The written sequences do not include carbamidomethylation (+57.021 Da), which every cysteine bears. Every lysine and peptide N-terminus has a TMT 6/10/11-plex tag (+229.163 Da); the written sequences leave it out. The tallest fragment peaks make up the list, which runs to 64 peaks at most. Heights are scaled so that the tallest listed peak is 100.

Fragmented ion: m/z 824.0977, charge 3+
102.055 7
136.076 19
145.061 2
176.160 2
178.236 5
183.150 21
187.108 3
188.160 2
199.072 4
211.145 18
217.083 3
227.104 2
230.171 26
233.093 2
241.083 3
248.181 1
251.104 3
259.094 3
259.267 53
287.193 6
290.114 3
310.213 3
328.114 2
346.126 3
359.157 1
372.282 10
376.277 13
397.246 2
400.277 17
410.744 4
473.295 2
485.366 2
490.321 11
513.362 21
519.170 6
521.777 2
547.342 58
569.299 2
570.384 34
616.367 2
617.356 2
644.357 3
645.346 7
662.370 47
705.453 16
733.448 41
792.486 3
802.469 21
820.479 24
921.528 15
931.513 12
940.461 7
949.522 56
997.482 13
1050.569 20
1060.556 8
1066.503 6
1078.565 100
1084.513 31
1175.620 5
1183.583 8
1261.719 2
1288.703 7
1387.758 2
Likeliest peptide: GILGYSEEPLVSGDYNGNK - 99%
Molecular formula: C104[13C]8H174N24[15N]2O36
Calculated mass: 2469.2793 Da
Mass error: -3.3 ppm
Observed mass: 2469.271 Da
Peak annotations: 102.055 Imm-E, 136.076 Imm-Y, 145.061 int(SG), 183.150 int(PL-CO), 187.108 int(VS), 199.072 int(SE-H2O), 211.145 int(PL), 217.083 int(SE), 227.104 int(EP), 230.171 tag ion, 233.093 int(YS-H2O), 241.083 int(EE-H2O), 251.104 int(YS), 259.094 int(EE), 287.193 b_1, 310.213 int(PLV), 328.114 int(SEE-H2O), 346.126 int(SEE), 359.157 int(VSGD), 372.282 a_2, 376.277 y_1, 397.246 int(PLVS), 400.277 b_2, 473.295 y_2-NH3, 485.366 a_3, 490.321 y_2, 513.362 b_3, 547.342 y_3, 569.299 int(PLVSGD), 570.384 b_4, 644.357 y_4-NH3, 705.453 a_5, 733.448 b_5, 792.486 a_6, 802.469 b_6-H2O, 820.479 b_6, 921.528 a_7, 931.513 b_7-H2O, 949.522 b_7, 1050.569 a_8, 1060.556 b_8-H2O, 1066.503 y_8-NH3, 1078.565 b_8, 1175.620 b_9, 1288.703 b_10

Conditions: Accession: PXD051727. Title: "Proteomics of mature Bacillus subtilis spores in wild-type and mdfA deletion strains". The sample was obtained from Bacillus subtilis PY79. Sample details: strain: PY79; material: mature spores; extract: high pH reversed-phase peptide fraction; fraction: 3. The proteins were cleaved with trypsin. Which instrument? Orbitrap Fusion.